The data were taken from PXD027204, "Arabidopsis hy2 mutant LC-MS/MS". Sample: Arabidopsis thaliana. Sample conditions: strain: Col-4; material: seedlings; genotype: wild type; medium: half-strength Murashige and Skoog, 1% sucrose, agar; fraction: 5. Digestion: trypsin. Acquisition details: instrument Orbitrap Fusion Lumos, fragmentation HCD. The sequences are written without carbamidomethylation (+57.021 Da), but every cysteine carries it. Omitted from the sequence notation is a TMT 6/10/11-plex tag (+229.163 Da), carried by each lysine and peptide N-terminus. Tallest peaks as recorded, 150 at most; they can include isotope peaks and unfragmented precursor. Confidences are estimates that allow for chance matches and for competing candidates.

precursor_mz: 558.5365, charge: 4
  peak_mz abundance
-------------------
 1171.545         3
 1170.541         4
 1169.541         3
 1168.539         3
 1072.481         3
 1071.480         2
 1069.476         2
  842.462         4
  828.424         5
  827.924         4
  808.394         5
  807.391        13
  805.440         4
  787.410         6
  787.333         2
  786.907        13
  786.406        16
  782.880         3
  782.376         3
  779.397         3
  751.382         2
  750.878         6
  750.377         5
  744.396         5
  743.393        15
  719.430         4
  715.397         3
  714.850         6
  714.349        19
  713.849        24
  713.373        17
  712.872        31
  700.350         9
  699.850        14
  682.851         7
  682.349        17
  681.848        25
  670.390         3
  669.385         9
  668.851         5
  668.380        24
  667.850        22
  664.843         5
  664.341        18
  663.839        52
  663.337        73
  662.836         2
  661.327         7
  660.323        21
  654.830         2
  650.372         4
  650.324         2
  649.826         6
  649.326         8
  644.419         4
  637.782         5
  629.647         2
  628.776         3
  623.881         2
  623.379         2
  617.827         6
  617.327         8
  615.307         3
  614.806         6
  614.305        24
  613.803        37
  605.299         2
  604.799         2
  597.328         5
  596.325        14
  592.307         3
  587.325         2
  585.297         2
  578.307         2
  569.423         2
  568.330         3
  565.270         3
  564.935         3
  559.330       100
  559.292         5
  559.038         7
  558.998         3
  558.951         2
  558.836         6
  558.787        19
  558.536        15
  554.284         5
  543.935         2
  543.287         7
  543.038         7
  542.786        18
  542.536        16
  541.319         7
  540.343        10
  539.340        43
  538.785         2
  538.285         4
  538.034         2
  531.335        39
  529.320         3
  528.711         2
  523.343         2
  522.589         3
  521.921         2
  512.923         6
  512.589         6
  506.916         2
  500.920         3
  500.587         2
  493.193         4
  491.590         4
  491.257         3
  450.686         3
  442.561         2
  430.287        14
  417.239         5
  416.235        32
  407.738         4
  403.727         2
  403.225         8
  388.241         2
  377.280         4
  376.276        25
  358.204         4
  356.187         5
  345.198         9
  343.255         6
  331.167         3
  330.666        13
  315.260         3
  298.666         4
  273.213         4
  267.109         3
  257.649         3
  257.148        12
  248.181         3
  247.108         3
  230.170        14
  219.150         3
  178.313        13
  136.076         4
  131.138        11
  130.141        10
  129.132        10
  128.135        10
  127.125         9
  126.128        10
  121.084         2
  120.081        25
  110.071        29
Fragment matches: y9++ at 663.337; y9++ isotope at 663.839; y2 at 539.340; y8++ at 613.803; b2 at 416.235; y10++ at 712.872; imm H at 110.071; imm F at 120.081; y1 at 376.276; y3 at 668.380; y8++ isotope at 614.305; b4 at 660.323; precursor++++ isotope at 558.787; precursor-CH4SO++++ isotope at 542.786; y9++ 2nd isotope at 664.341; y10++ isotope at 713.373; y11++ at 786.406; precursor-CH4SO++++ at 542.536; b5-CH4SO at 743.393; precursor++++ at 558.536; intact tag at 230.170; b4-CH4SO at 596.325; y11++ isotope at 786.907; b5 at 807.391; reporter at 131.138; reporter at 130.141; reporter at 129.132; y2 isotope at 540.343; reporter at 128.135; reporter at 126.128; b1 at 345.198; y3 isotope at 669.385; reporter at 127.125; y4++ at 403.225; b4 isotope at 661.327; precursor-CH4SO++++ 2nd isotope at 543.038; precursor-CH4SO++++ 3rd isotope at 543.287; y11++ 2nd isotope at 787.410; y8++ 2nd isotope at 614.806; precursor-NH3++++ at 554.284; b5-CH4SO isotope at 744.396; b5 isotope at 808.394; b4-CH4SO isotope at 597.328; y9++ 3rd isotope at 664.843; b2 isotope at 417.239; y3-H2O at 650.372; y4 at 805.440; b6-CH4SO at 842.462; imm Y at 136.076; y1 isotope at 377.280; b12++ isotope at 782.880; a5 at 779.397; y3 2nd isotope at 670.390; y8++ 3rd isotope at 615.307; b12++ at 782.376; internal HE at 267.109; y8-H2O++ isotope at 605.299; a2 at 388.241; y8-H2O++ at 604.799; y7++ at 585.297; y14+++ at 629.647; imm F isotope at 121.084; y9+++ at 442.561; y9-NH3++ at 654.830; y4++ isotope at 403.727
Match: DAPM(+15.99)FVVGVNEHEYK + a sodium ion in place of a proton (+21.982 Da) (site open), probability 0.90
Measured neutral mass: 2230.117 Da